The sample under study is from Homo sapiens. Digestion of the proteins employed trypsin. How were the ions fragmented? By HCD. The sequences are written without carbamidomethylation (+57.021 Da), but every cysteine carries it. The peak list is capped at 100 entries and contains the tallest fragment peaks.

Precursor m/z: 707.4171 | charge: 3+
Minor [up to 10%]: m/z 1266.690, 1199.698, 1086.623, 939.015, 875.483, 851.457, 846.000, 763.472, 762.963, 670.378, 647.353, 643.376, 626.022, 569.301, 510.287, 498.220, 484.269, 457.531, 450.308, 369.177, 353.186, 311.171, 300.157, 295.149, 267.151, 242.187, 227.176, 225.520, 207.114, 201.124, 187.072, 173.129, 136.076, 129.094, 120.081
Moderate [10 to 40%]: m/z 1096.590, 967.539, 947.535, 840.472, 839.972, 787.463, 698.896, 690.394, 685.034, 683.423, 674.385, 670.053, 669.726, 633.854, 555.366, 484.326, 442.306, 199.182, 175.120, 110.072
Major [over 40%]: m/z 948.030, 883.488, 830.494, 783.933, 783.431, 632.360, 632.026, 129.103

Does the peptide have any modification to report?
No, none to report.

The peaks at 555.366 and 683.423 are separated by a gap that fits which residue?
The distance between the peaks is 128.057, which fits the residue mass of glutamine (Q), 128.059.

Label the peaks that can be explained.
110.072 (immonium H) | 120.081 (immonium F) | 173.129 (int(SL-CO)) | 175.120 (y1) | 187.072 (int(GE)) | 199.182 (a2) | 201.124 (int(SL)) | 227.176 (b2) | 242.187 (int(LK)) | 300.157 (int(LGE)) | 442.306 (b4) | 484.326 (y4) | 555.366 (y5) | 632.026 (y17(3+)) | 632.360 (y17(3+) M+1) | 633.854 (y11(2+)) | 683.423 (y6) | 690.394 (y12(2+)) | 783.431 (b14(2+)) | 783.933 (b14(2+) M+1) | 830.494 (y7) | 839.972 (y15(2+)) | 840.472 (y15(2+) M+1) | 883.488 (y16(2+)) | 939.015 (y17-NH3(2+)) | 947.535 (y17(2+)) | 948.030 (y17(2+) M+1) | 967.539 (y8) | 1096.590 (y9) | 1266.690 (y11)

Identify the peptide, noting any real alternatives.
ILKSLGELGLEHFQAPLVR (99%)